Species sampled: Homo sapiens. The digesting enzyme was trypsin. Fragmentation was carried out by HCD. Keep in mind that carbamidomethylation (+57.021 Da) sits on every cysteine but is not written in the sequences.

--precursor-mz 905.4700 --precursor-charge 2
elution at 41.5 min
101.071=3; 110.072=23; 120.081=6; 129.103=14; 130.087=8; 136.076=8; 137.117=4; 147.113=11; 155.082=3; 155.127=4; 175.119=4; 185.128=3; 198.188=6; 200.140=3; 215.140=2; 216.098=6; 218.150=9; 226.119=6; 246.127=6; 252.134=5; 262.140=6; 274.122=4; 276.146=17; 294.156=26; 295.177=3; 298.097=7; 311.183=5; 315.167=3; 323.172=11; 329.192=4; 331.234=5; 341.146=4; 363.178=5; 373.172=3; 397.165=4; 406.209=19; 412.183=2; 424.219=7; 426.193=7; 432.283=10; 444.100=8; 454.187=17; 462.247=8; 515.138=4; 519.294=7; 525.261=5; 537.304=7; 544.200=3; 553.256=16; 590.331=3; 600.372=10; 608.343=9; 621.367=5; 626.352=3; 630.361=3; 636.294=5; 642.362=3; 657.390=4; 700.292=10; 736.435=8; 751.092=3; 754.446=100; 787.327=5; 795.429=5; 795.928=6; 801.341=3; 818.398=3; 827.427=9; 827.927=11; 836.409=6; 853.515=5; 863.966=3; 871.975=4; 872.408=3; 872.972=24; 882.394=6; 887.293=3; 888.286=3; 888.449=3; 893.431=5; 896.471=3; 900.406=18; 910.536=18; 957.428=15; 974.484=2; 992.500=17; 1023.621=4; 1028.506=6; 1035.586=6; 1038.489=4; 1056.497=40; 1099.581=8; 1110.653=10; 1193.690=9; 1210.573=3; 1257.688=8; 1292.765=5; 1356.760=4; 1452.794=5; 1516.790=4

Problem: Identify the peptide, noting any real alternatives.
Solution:
1. GVHCVM[+15.9949]SLGVPGPATLAK (near certain, 99%)

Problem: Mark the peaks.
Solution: 110.07 [imm(H)], 129.10 [a2], 130.09 [y1-NH3], 147.11 [y1], 155.08 [internal PG], 185.13 [internal LA], 200.14 [y2-H2O], 215.14 [internal TL], 218.15 [y2], 226.12 [internal GPA], 252.13 [internal PGP], 276.15 [b3-H2O], 294.16 [b3], 298.10 [internal HC], 323.17 [internal PGPA], 331.23 [y3], 397.17 [internal VHC], 424.22 [internal PGPAT], 426.19 [a4], 432.28 [y4], 454.19 [b4], 525.26 [a5], 537.30 [internal PGPATL], 544.20 [internal HCVM[+15.9949]], 553.26 [b5], 600.37 [y6], 636.29 [b6-CH4SO], 657.39 [y7], 700.29 [b6], 736.44 [y8-H2O], 754.45 [y8], 787.33 [b7], 795.43 [y16-CH4SO^2+], 795.93 [y16-CH4SO^2+ M+1], 827.43 [y16^2+], 827.93 [y16^2+ M+1], 836.41 [b8-CH4SO], 853.52 [y9], 872.41 [a8], 882.39 [b8-H2O], 893.43 [b9-CH4SO], 896.47 [precursor-H2O^2+], 900.41 [b8], 910.54 [y10], 957.43 [b9], 992.50 [b10-CH4SO], 1023.62 [y11], 1028.51 [a10], 1038.49 [b10-H2O], 1056.50 [b10], 1110.65 [y12], 1193.69 [y13-CH4SO], 1210.57 [b12], 1257.69 [y13], 1292.77 [y14-CH4SO], 1356.76 [y14], 1452.79 [y15-CH4SO], 1516.79 [y15]

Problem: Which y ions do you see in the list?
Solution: y1, y2, y3, y4, y6, y7, y8, y9, y10, y11, y12, y13, y14, y15 and y16.

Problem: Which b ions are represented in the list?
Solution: b3, b4, b5, b6, b7, b8, b9, b10 and b12.

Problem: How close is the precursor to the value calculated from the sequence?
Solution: theoretical_mz=905.4711; error=-1.3 ppm.

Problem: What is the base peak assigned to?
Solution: The m/z 754.446 peak is y8, meaning the last 8 residues (PGPATLAK), charge 1+.